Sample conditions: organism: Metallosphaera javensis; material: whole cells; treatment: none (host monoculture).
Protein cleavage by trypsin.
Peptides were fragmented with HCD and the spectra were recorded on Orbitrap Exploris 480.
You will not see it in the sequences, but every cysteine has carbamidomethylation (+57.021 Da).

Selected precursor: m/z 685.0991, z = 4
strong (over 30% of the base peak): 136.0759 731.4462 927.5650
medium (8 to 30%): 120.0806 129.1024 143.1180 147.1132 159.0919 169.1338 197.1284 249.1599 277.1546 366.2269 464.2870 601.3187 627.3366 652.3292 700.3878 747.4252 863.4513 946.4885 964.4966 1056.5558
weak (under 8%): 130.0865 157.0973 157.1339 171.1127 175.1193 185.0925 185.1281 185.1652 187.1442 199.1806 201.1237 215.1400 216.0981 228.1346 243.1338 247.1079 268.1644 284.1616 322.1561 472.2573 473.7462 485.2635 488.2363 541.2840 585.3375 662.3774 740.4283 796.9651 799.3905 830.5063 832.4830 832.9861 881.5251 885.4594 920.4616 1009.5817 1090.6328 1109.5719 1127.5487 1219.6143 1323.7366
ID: GIVSQYDGANLTIWYSTQIPHFAR [high, 90%]
Modifications: none | Chemical formula: C126H185N33O36 | Calculated monoisotopic mass: 2736.3660 Da | Precursor error: +0.5 ppm | Share of listed intensity explained: 31% | Bond coverage: 7 of 23 | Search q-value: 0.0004 | Observed mass: 2736.367 Da | Order not fixed by the main ion series: G1-I2, V3-Q5, Y6-T12, I13-Y15, S16-Q18, P20-A23
Annotated peaks: F immonium at 120.0806, Y immonium at 136.0759, a2 at 143.1180, W immonium at 159.0919, b2 at 171.1127, y1 at 175.1193, b5 at 485.2635, y10-H2O(2+) at 601.3187, y5 at 627.3366, y6 at 740.4283, y9 at 1056.5558, b12 at 1219.6143
Probably co-isolated: DKTEIIYTYPVPGIFGIK (3+, m/z 685.38): y1 at 147.1132, y4 at 464.2870, b6 at 700.3878, y7 at 731.4462, b7 at 863.4513, y9 at 927.5650, b8 at 964.4966, y10 at 1090.6328